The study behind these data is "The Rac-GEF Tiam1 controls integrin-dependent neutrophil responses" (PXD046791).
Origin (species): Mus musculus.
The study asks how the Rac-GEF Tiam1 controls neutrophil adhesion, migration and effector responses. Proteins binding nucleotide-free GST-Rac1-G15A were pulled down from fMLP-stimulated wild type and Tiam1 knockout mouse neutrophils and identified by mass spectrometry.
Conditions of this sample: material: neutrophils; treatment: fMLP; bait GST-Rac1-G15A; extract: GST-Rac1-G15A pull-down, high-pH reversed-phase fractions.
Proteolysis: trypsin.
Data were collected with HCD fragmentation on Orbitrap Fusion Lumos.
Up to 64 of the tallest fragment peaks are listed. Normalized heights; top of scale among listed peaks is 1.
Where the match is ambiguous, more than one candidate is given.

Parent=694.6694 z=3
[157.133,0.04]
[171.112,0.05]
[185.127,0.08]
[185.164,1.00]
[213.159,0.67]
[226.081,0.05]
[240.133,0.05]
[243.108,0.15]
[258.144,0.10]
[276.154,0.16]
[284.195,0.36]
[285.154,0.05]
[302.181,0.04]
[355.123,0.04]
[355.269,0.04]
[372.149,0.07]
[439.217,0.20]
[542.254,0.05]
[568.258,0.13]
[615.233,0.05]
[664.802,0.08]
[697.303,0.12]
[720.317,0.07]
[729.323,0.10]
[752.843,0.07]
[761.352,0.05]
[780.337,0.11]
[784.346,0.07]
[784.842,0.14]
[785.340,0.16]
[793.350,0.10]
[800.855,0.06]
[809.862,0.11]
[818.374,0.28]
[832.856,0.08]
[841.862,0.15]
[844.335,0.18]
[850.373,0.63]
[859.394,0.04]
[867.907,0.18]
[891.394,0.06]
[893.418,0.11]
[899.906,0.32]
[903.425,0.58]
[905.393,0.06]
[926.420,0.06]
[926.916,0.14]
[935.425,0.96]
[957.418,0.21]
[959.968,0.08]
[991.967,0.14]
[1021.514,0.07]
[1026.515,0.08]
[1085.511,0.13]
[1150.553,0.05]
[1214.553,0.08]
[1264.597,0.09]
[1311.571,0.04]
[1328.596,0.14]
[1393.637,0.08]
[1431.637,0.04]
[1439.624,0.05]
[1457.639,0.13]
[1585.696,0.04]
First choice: VLAVNQENEKLM(+15.99)EEYEK
Probability: 99%
Modifications: oxidation on M12
Calculated mass: 2080.9987 Da
Bond coverage: 15 of 16
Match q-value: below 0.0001
From protein: Alpha-actinin-3 (Actn3, O88990)
Protein positions: 278-294
Neutral mass: 2080.986 Da
Residues whose order the peaks leave open: E16-K17
Peak labels: 185.164: a2; 935.425: y15²⁺; 213.159: b2; 850.373: y13²⁺; 903.425: y15-CH4SO²⁺; 284.195: b3; 899.906: y14²⁺; 818.374: y13-CH4SO²⁺; 957.418: y7; 439.217: y3; 844.335: y6; 867.907: y14-CH4SO²⁺; 276.154: y2; 785.340: y12-NH3²⁺ iso1; 243.108: NQ internal; 841.862: y13-NH3²⁺; 1328.596: y10; 784.842: y12-NH3²⁺; 926.916: y15-NH3²⁺; 991.967: y16²⁺; 1085.511: y8; 1457.639: y11; 568.258: y4; 697.303: y5; 780.337: y6-CH4SO; 893.418: y7-CH4SO; 793.350: y12²⁺; 729.323: y11²⁺; 258.144: y2-H2O; 1264.597: y10-CH4SO; 959.968: y16-CH4SO²⁺; 185.127: LA internal; 1214.553: y9; 664.802: y10²⁺; 1393.637: y11-CH4SO; 372.149: NQE internal; 784.346: y12-H2O²⁺; 720.317: y11-H2O²⁺; 1021.514: y8-CH4SO; 926.420: y15-H2O²⁺; 891.394: y14-NH3²⁺; 761.352: y12-CH4SO²⁺; 285.154: AVN internal; 1439.624: y11-H2O; 1150.553: y9-CH4SO; 171.112: AV internal; 157.133: LA-CO internal; 1311.571: y10-NH3; 1585.696: y12